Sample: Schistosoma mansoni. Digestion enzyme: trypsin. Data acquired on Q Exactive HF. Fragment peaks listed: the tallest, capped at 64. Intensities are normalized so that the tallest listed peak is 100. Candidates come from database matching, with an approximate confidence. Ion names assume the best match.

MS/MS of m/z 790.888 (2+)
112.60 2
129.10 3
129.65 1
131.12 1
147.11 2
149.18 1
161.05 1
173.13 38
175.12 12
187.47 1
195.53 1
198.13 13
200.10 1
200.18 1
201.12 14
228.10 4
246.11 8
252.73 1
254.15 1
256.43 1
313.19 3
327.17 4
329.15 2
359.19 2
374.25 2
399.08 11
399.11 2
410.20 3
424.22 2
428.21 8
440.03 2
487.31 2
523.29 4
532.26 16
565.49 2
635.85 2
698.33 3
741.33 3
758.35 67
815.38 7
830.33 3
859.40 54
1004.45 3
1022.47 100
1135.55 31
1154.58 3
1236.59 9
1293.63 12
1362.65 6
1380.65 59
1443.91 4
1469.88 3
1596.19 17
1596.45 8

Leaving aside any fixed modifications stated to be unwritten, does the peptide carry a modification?
No, nothing to report.

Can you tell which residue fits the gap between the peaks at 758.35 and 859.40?
The gap comes to 101.05. The residue that fits is threonine (T), residue mass 101.05.

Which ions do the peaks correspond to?
175.12 y1 | 532.26 y4 | 758.35 y6 | 859.40 y7 | 1022.47 y8 | 1135.55 y9 | 1236.59 y10 | 1293.63 y11 | 1380.65 y12 | 201.12 b2 | 741.33 y6-NH3 | 1004.45 y8-H2O | 1362.65 y12-H2O | 327.17 b4-H2O | 428.21 b5-H2O | 173.13 a2 | 228.10 int(SGT-H2O) | 246.11 int(SGT) | 359.19 int(SGTL)

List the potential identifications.
TVSGTLYTPEGYHR
Probability correct: 99%

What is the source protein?
Elongation factor 1-gamma, putative (G4LXB1), residues 2 to 15.

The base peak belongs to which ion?
The m/z 1022.47 peak is y8, meaning the last 8 residues (YTPEGYHR), charge 1+.

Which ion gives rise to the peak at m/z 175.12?
The ion y1 accounts for m/z 175.12: the last residue (R), charge 1+.

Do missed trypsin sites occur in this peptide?
No, none.